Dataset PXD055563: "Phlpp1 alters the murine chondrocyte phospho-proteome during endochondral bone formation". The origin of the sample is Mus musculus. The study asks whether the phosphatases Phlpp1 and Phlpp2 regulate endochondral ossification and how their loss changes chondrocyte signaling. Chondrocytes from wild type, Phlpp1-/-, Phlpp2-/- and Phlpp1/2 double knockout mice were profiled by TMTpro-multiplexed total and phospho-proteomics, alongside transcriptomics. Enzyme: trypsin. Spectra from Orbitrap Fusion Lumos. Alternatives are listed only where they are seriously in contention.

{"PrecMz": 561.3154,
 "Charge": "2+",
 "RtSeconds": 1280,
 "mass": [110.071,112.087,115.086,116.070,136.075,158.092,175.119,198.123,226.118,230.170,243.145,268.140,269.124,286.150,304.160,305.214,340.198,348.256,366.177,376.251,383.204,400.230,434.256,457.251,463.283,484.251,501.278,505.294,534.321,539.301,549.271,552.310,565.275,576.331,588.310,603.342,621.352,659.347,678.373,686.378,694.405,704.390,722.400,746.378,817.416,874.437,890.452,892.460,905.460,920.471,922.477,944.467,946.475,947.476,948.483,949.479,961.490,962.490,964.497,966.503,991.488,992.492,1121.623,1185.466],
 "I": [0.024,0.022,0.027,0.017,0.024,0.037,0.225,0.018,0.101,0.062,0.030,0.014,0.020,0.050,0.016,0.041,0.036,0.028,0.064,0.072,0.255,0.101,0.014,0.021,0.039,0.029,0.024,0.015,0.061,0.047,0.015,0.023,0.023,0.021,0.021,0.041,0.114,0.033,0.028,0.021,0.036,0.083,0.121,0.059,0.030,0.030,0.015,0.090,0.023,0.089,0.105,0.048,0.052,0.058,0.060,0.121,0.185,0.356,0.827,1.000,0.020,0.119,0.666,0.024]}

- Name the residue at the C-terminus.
  R = arginine.

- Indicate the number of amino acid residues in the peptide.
  Peptide length = 8 residues.

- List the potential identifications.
  [TMTpro]-ASASTPQR
Conf.: 99%
Could also be: none

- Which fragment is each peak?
  112.09 -> Imm-R-NH3, 158.09 -> y1-NH3, 175.12 -> y1, 286.15 -> y2-NH3, 305.21 -> cleaved tag, 348.26 -> a1, 376.25 -> b1, 383.20 -> y3-NH3, 400.23 -> y3, 463.28 -> b2, 484.25 -> y4-NH3, 501.28 -> y4, 534.32 -> b3, 552.31 -> parent-H2O++, 588.31 -> y5, 603.34 -> b4-H2O, 621.35 -> b4, 659.35 -> y6, 694.41 -> a5, 704.39 -> b5-H2O, 722.40 -> b5, 746.38 -> y7, 1121.62 -> parent

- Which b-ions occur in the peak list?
  b1, b2, b3, b4 and b5.